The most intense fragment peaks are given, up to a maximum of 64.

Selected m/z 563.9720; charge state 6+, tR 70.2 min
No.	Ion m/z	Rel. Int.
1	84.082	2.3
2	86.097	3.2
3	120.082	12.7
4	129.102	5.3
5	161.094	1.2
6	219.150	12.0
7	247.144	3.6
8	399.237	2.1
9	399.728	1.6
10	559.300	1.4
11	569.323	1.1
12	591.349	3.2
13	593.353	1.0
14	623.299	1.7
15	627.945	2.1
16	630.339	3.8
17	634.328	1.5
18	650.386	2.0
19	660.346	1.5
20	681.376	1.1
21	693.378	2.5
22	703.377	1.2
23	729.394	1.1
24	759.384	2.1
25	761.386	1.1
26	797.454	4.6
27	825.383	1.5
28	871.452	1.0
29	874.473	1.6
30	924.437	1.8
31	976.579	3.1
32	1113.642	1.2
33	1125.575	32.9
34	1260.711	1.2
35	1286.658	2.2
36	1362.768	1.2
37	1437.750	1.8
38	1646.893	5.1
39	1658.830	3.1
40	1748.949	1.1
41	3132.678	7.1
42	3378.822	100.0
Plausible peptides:
  FVSTAVKPTGEKTADVTGDLTFHGVTKPVTFK, probability 90%
Modifications: none; Calculated mass: 3377.7871 Da; Precursor mass error: +0.4 ppm; Explained intensity: 25%; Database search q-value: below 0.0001; Order not fixed by the main ion series: F1-V2, S3-E11, K12-V16, G18-L20, G24-K27, P28-K32
Peak assignments: 86.097 (immonium L/I) | 120.082 (immonium F) | 129.102 (y1-H2O) | 219.150 (a2) | 247.144 (b2) | 559.300 (b11++) | 591.349 (y5) | 681.376 (y12++) | 874.473 (y16++) | 976.579 (y9) | 1113.642 (y10) | 1260.711 (y11) | 1646.893 (y15) | 3132.678 (y30)

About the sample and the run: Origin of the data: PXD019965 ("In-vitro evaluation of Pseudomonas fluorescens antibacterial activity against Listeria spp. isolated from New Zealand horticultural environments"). Organism of origin: Pseudomonas fluorescens. Sample conditions: material: cells; medium: BHI broth; time: 24 h growth; extract: whole-cell lysate, tryptic digest. Proteins were subjected to digestion with trypsin. Run on TripleTOF 6600.